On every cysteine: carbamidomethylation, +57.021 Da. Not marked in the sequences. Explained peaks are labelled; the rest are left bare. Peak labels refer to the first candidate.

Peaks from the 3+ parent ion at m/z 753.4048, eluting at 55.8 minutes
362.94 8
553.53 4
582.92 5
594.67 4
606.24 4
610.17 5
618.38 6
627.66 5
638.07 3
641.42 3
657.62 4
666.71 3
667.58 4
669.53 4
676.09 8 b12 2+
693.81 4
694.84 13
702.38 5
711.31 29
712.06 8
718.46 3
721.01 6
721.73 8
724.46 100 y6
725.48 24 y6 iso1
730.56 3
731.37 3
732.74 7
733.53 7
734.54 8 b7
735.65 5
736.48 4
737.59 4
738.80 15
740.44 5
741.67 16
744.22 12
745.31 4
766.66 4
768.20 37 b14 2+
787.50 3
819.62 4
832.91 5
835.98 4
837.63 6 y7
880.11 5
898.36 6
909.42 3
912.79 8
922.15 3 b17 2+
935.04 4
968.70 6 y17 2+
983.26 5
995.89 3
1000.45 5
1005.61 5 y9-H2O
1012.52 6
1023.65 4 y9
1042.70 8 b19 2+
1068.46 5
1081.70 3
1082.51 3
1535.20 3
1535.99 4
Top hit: QHGPTNVLFQLDALPPNLQR
Confidence: 0.90
Lower-ranked matches: nothing close
PTMs: none; Molecular formula: C101H160N30O29; Error: -1.8 ppm; Explained intensity: 41%; Bond coverage: 8 of 19; Source protein: Treble clef zinc finger domain-containing protein (Tb07.10C21.240, Q582I9); Species: Trypanosoma brucei; Measured neutral mass: 2257.193 Da; Stretches of unproven order: Q1-G3, P4-V7, L8-L11, P15-N17, L18-Q19

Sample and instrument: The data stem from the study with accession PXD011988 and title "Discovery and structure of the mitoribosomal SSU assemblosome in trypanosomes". Sample species: Trypanosoma brucei brucei TREU927. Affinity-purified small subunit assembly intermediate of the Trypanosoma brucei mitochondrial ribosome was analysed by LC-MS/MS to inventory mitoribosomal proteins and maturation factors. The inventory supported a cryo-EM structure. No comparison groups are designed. Sample conditions: strain: TREU927; material: affinity-purified mitoribosomal small subunit assembly intermediate. The proteins were cleaved with trypsin. Tandem mass spectra were obtained on LTQ Orbitrap Elite. Fragments were measured at unit resolution, so match them within 0.5 m/z.